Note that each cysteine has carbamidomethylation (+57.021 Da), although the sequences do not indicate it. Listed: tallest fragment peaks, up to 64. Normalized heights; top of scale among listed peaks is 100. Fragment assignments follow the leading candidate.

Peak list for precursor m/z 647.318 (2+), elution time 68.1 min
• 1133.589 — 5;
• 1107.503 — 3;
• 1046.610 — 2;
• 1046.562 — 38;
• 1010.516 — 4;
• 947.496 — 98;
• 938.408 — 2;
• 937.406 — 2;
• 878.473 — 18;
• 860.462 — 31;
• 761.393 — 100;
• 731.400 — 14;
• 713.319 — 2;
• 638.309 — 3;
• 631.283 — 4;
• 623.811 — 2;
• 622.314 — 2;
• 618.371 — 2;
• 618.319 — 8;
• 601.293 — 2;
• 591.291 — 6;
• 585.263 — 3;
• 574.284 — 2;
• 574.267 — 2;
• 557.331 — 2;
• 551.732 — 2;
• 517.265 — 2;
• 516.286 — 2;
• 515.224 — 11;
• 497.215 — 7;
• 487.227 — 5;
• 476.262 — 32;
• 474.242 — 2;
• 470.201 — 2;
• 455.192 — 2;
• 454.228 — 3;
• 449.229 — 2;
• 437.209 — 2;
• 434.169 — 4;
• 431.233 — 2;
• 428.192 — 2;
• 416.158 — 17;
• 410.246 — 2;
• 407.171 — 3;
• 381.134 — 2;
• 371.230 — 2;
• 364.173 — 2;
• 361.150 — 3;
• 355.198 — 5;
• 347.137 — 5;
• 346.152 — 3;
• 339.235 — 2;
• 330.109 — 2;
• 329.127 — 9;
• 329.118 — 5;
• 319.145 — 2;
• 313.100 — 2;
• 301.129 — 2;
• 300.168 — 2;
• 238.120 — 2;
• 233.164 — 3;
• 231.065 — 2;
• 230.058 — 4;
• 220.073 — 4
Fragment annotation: 476.262 [y4], 591.291 [y5 +D], 761.393 [y7 +LG], 860.462 [y8 +V], 947.496 [y9 +S], 1046.562 [y10 +V], 1133.589 [y11 +S], 347.137 [b3 +CSV], 434.169 [b4 +S], 346.152 [y3-NH3], 574.267 [y5-NH3], 631.283 [y6-NH3], 230.058 [b2-H2O], 329.127 [b3-H2O], 416.158 [b4-H2O], 515.224 [b5-H2O], 220.073 [a2], 319.145 [a3], 638.309 [precursor-H2O²⁺]
Best hit: CSVSVLGDIMGR
Certainty: 0.50
Lower-ranked matches: CSVSVLGDLMGR, probability 0.50
I/L variants: identical fragment masses.
Neutral mass: 1292.621 Da

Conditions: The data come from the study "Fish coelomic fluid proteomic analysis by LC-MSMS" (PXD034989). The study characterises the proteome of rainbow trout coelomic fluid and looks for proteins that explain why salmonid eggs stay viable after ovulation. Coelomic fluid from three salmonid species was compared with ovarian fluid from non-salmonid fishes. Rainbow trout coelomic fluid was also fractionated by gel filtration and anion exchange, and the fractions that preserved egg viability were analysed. Proteolysis was carried out with trypsin. MS instrument: timsTOF Pro.